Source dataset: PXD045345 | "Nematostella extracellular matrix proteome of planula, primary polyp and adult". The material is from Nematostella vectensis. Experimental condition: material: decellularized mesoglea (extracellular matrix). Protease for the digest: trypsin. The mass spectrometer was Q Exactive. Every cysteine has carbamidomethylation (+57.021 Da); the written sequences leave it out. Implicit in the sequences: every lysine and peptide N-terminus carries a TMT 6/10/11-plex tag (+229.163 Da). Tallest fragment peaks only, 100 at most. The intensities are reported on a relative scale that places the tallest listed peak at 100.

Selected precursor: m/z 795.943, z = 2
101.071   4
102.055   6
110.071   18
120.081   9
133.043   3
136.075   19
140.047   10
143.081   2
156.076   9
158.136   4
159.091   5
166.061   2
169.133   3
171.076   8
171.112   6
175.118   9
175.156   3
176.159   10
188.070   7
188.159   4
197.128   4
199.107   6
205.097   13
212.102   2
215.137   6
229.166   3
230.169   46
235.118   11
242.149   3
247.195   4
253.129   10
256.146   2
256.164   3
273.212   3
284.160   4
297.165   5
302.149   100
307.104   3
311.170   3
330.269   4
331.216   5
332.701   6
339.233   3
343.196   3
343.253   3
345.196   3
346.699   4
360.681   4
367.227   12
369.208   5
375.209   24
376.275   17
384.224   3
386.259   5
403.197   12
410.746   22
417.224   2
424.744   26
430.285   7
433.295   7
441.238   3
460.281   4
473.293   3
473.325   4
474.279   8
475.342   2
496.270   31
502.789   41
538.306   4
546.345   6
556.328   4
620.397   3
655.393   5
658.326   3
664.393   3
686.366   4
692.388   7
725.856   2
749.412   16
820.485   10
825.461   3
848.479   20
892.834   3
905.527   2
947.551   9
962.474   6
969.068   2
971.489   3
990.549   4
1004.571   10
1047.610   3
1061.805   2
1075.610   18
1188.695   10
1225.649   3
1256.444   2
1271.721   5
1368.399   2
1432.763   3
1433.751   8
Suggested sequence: HEPVGVVGAITPW
Estimated probability: 0.99
Mods: only the fixed ones
Share of listed intensity explained: 56%
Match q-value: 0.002
Peptide ends: one end was not made by the enzyme
What each peak is: 205.097 y1, 302.149 y2, 403.197 y3, 367.227 b1, 496.270 b2, 692.388 b4, 749.412 b5, 848.479 b6, 424.744 b6++, 947.551 b7, 474.279 b7++, 1004.571 b8, 502.789 b8++, 1075.610 b9, 538.306 b9++, 1188.695 b10, 1271.721 b11-H2O, 339.233 a1, 664.393 a4, 820.485 a6, 1047.610 a9, 169.133 internal PV-CO, 171.112 internal TP-CO, 197.128 internal PV, 199.107 internal TP, 215.137 internal IT, 242.149 internal GAI, 256.164 internal VGV, 343.196 internal GAIT, 102.055 E immonium, 110.071 H immonium, 159.091 W immonium, 230.169 tag ion